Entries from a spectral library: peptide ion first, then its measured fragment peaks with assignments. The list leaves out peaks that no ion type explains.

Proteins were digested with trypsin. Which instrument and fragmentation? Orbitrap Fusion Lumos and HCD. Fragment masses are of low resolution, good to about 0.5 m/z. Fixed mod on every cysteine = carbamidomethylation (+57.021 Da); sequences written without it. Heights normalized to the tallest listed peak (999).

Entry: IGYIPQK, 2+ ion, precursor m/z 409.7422
m/z 171.1 intensité 62 "b2"
m/z 257.2 intensité 30 "y2-H2O"
m/z 258.2 intensité 38 "y2-NH3"
m/z 275.1 intensité 38 "y2"
m/z 334.3 intensité 80 "b3"
m/z 354.3 intensité 43 "y3-H2O"
m/z 372.3 intensité 999 "y3"
m/z 373.2 intensité 238 "y3 M+1"
m/z 485.4 intensité 83 "y4"
m/z 648.4 intensité 66 "y5"
m/z 649.3 intensité 27 "y5 M+1"
m/z 705.4 intensité 439 "y6"
m/z 706.5 intensité 200 "y6 M+1"
P(correct): 98%

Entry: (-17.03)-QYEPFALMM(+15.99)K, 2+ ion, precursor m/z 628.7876
m/z 247.1 intensité 526 "a2"
m/z 258.2 intensité 116 "b2-NH3"
m/z 275.1 intensité 177 "b2"
m/z 294.2 intensité 201 "y2"
m/z 404.2 intensité 131 "b3"
m/z 425.2 intensité 428 "y3"
m/z 427.4 intensité 999 "y7 2+"
m/z 501.2 intensité 193 "b4"
m/z 538.2 intensité 486 "y4"
m/z 539.2 intensité 108 "y4 M+1"
m/z 609.3 intensité 552 "y5"
m/z 648.3 intensité 116 "b5"
m/z 719.4 intensité 101 "b6"
m/z 756.4 intensité 439 "y6"
m/z 757.4 intensité 124 "y6 M+1"
m/z 853.5 intensité 577 "y7"
m/z 854.5 intensité 295 "y7 M+1"
P(correct): 85%
Alternatives: (-17.03)-QYEPFALM(+15.99)MK (prob. 15%)

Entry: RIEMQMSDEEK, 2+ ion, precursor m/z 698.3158
m/z 276.2 intensité 244 "y2"
m/z 387.2 intensité 175 "y3-H2O"
m/z 399.3 intensité 117 "b3"
m/z 405.3 intensité 134 "y3"
m/z 520.3 intensité 100 "y4"
m/z 530.4 intensité 87 "b4"
m/z 607.4 intensité 121 "y5"
m/z 658.3 intensité 316 "b5"
m/z 689.3 intensité 202 "precursor-H2O 2+"
m/z 738.4 intensité 82 "y6"
m/z 761.5 intensité 114 "a6"
m/z 789.4 intensité 196 "b6"
m/z 790.4 intensité 95 "b6 M+1"
m/z 848.4 intensité 83 "y7-H2O"
m/z 876.5 intensité 122 "b7"
m/z 877.6 intensité 81 "b7 M+1"
m/z 974.4 intensité 121 "b8-NH3"
m/z 991.5 intensité 999 "b8"
m/z 992.5 intensité 371 "b8 M+1"
m/z 1092.5 intensité 132 "a9"
m/z 1120.5 intensité 555 "b9"
m/z 1121.5 intensité 258 "b9 M+1"
m/z 1221.6 intensité 167 "y10-H2O or a10"
m/z 1222.6 intensité 177 "y10-NH3"
m/z 1249.6 intensité 402 "b10"
m/z 1250.6 intensité 276 "b10 M+1"
P(correct): 99%

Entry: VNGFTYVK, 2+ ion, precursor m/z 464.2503
m/z 186.2 intensité 88 "a2"
m/z 197.2 intensité 193 "b2-NH3"
m/z 214.2 intensité 154 "b2"
m/z 228.2 intensité 68 "y2-H2O"
m/z 246.3 intensité 229 "y2"
m/z 271.2 intensité 59 "b3"
m/z 409.3 intensité 210 "y3"
m/z 410.3 intensité 72 "y3 M+1"
m/z 510.4 intensité 380 "y4"
m/z 511.4 intensité 115 "y4 M+1"
m/z 657.4 intensité 111 "y5"
m/z 665.4 intensité 59 "b6-NH3"
m/z 682.4 intensité 62 "b6"
m/z 714.4 intensité 850 "y6"
m/z 715.4 intensité 447 "y6 M+1"
m/z 811.5 intensité 532 "y7-NH3"
m/z 812.4 intensité 287 "y7-NH3 M+1"
m/z 828.5 intensité 999 "y7"
m/z 829.5 intensité 685 "y7 M+1"
P(correct): 99%

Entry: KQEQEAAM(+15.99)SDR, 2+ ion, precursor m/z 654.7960
m/z 175.1 intensité 298 "y1"
m/z 239.2 intensité 269 "b2-H2O"
m/z 240.2 intensité 329 "b2-NH3"
m/z 257.1 intensité 183 "b2"
m/z 360.1 intensité 112 "y3-NH3"
m/z 368.2 intensité 146 "b3-H2O"
m/z 369.1 intensité 149 "b3-NH3"
m/z 386.2 intensité 223 "b3"
m/z 497.3 intensité 134 "b4-NH3"
m/z 524.3 intensité 146 "y4"
m/z 590.9 intensité 192 "y10 2+"
m/z 595.3 intensité 232 "y5"
m/z 596.4 intensité 116 "y5 M+1"
m/z 626.3 intensité 122 "b5-NH3"
m/z 666.3 intensité 373 "y6"
m/z 667.3 intensité 107 "y6 M+1"
m/z 795.3 intensité 344 "y7"
m/z 796.3 intensité 127 "y7 M+1"
m/z 923.4 intensité 513 "y8"
m/z 924.4 intensité 144 "y8 M+1"
m/z 1034.4 intensité 127 "y9-H2O"
m/z 1052.5 intensité 999 "y9"
m/z 1053.4 intensité 469 "y9 M+1"
m/z 1116.5 intensité 510 "b10-H2O"
m/z 1117.5 intensité 280 "b10-H2O M+1"
m/z 1134.5 intensité 117 "b10"
m/z 1163.4 intensité 188 "y10-NH3"
m/z 1180.5 intensité 518 "y10"
m/z 1181.5 intensité 255 "y10 M+1"
P(correct): 99%

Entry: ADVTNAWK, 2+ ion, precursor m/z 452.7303
m/z 187.1 intensité 352 "b2"
m/z 258.1 intensité 38 "a3"
m/z 286.1 intensité 46 "b3"
m/z 315.2 intensité 91 "y2-H2O"
m/z 333.2 intensité 320 "y2"
m/z 369.3 intensité 38 "b4-H2O"
m/z 386.3 intensité 117 "y3-H2O"
m/z 404.3 intensité 177 "y3"
m/z 405.2 intensité 44 "y3 M+1"
m/z 473.2 intensité 92 "a5"
m/z 483.2 intensité 25 "b5-H2O"
m/z 484.3 intensité 34 "b5-NH3"
m/z 501.2 intensité 113 "b5"
m/z 502.3 intensité 33 "b5 M+1"
m/z 518.3 intensité 296 "y4"
m/z 519.3 intensité 92 "y4 M+1"
m/z 544.3 intensité 35 "a6"
m/z 555.3 intensité 25 "b6-NH3"
m/z 572.3 intensité 77 "b6"
m/z 601.4 intensité 31 "y5-H2O"
m/z 602.3 intensité 63 "y5-NH3"
m/z 619.4 intensité 999 "y5"
m/z 620.3 intensité 401 "y5 M+1"
m/z 700.4 intensité 43 "y6-H2O"
m/z 718.5 intensité 648 "y6"
m/z 719.4 intensité 321 "y6 M+1"
m/z 815.5 intensité 55 "y7-H2O"
m/z 833.5 intensité 331 "y7"
m/z 834.5 intensité 208 "y7 M+1"
P(correct): 99%